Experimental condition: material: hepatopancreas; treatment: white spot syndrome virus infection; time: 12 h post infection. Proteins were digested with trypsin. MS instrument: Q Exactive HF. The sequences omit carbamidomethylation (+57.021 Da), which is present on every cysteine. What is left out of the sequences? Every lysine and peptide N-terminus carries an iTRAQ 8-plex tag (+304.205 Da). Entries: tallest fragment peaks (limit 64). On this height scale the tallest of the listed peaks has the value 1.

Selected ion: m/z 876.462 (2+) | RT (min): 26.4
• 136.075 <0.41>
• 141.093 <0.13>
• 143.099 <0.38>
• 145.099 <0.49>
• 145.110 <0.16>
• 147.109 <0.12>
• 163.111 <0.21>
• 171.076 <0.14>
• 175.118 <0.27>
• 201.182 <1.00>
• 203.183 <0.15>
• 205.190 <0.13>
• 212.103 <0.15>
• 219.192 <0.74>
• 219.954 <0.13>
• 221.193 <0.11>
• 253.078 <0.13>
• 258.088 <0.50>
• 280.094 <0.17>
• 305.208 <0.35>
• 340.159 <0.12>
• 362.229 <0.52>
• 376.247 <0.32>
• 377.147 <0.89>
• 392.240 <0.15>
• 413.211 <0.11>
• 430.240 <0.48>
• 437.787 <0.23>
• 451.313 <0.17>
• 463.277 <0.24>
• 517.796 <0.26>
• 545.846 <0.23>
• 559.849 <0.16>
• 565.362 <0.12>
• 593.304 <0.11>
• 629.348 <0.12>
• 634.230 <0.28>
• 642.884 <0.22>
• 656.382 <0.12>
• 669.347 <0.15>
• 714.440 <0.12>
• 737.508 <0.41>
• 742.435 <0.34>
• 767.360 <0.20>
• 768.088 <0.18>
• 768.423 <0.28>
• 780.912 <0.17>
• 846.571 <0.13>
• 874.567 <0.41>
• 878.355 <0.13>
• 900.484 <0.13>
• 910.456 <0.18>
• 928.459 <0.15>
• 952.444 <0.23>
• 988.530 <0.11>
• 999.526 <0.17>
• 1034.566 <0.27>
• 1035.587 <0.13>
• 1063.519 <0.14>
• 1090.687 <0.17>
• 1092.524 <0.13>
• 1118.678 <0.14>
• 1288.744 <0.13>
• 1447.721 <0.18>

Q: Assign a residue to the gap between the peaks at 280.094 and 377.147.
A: They sit 97.053 apart, and that matches proline (P) (residue mass 97.053).

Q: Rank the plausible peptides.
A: KHPFPCPCT (95%)

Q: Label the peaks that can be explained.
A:
- y2, 280.094
- tag ion, 305.208
- y3, 377.147
- b4²⁺, 559.849
- y5, 634.230
- b1, 737.508
- a2, 846.571
- b2, 874.567
- y7, 878.355
- a4, 1090.687
- b4, 1118.678

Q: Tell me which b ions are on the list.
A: b1, b2 and b4.

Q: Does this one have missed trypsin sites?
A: 1 (after K1).

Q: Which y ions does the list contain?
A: y2, y3, y5 and y7.